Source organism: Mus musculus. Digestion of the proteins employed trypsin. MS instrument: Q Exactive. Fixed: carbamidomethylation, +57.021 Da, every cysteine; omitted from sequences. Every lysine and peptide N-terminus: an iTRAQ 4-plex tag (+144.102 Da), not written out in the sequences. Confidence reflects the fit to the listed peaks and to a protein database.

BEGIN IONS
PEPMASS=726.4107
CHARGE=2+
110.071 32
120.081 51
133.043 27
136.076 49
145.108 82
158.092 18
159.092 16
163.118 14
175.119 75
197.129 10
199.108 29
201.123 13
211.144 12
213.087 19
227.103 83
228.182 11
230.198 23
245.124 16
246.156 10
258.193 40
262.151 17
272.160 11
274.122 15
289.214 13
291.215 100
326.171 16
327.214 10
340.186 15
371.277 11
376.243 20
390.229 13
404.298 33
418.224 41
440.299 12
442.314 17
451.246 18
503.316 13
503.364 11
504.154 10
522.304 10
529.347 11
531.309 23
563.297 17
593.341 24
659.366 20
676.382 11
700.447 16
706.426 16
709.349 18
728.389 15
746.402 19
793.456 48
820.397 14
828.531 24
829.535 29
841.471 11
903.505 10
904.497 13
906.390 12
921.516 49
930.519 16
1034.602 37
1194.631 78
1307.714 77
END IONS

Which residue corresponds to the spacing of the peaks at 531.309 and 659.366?
The match is glutamine (Q): gap 128.057, residue mass 128.059.

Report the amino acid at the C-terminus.
Arginine (R)

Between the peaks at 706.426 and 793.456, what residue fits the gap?
The gap is 87.030, which matches serine (S), residue mass 87.032.

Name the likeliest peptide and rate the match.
{"LCLQSIAFISR": "99%"}

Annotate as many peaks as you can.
{"immonium F": 120.081, "immonium C(cam)": 133.043, "tag ion": 145.108, "y1-17": 158.092, "y1": 175.119, "int(SI)": 201.123, "a1": 230.198, "y2-17": 245.124, "b1": 258.193, "y2": 262.151, "int(SIA)": 272.160, "int(CL)": 274.122, "a2": 390.229, "b2": 418.224, "a3": 503.316, "y4": 522.304, "b3": 531.309, "y5": 593.341, "b4": 659.366, "y6": 706.426, "b5-18": 728.389, "b5": 746.402, "y7": 793.456, "b6-18": 841.471, "y8-18": 903.505, "y8-17": 904.497, "y8": 921.516, "b7": 930.519, "y9": 1034.602, "y10": 1194.631}

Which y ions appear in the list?
y1, y2, y4, y5, y6, y7, y8, y9 and y10.

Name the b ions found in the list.
b1, b2, b3, b4, b5 and b7.

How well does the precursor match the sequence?
From the calculated m/z, 726.4117, an error of -1.3 ppm follows.

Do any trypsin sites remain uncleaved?
Count: 0.